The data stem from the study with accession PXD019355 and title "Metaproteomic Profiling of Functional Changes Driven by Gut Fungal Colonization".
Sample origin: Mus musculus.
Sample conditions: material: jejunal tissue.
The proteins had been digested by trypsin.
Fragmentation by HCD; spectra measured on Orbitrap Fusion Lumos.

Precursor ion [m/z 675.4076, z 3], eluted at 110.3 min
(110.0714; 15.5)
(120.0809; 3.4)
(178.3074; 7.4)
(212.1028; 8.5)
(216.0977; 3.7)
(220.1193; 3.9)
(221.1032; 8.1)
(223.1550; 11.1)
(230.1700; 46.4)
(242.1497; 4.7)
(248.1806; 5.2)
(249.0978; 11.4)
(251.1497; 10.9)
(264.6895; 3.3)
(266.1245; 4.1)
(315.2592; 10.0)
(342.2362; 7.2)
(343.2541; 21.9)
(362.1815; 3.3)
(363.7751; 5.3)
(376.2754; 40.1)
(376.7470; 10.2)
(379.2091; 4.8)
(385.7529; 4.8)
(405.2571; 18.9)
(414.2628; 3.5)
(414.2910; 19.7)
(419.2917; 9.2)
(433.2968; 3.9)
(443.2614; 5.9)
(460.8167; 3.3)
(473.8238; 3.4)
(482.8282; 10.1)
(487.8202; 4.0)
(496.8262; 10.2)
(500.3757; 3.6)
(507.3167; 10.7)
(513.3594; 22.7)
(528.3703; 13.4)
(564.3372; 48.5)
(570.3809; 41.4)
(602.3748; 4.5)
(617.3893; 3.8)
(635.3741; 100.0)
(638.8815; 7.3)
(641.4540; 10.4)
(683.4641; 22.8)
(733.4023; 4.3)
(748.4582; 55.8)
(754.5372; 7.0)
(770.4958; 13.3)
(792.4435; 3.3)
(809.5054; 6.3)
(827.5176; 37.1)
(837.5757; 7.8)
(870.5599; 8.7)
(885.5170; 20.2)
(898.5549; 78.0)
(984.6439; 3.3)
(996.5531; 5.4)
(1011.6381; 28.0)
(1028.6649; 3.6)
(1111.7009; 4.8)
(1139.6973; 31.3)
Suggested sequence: [TMT6plex]-IAVGISGAIQHLAGMK[TMT6plex]
ID confidence: 0.99
Molecular formula: C85[13C]8H160N22[15N]2O23S | Theoretical neutral mass: 2023.2018 Da | Error: -0.4 ppm | Source protein: Electron transfer flavoprotein subunit alpha, mitochondrial (Etfa, Q99LC5) | Organism: Mus musculus | Residues whose order the peaks leave open: none
Fragment matches: 110.07 -> imm. H; 216.10 -> SGA internal; 223.16 -> HL-CO internal; 230.17 -> whole tag; 242.15 -> IQ internal; 251.15 -> HL internal; 266.12 -> QH internal; 315.26 -> a1+; 343.25 -> b1+; 376.28 -> y1+; 379.21 -> IQH internal; 414.29 -> b2+; 443.26 -> y6++; 507.32 -> y2+; 513.36 -> b3+; 564.34 -> y3+; 570.38 -> b4+; 635.37 -> y4+; 638.88 -> b11++; 683.46 -> b5+; 748.46 -> y5+; 770.50 -> b6+; 809.51 -> b7-H2O+; 827.52 -> b7+; 870.56 -> a8+; 885.52 -> y6+; 898.55 -> b8+; 996.55 -> y7-NH3+; 1011.64 -> b9+; 1111.70 -> a10+; 1139.70 -> b10+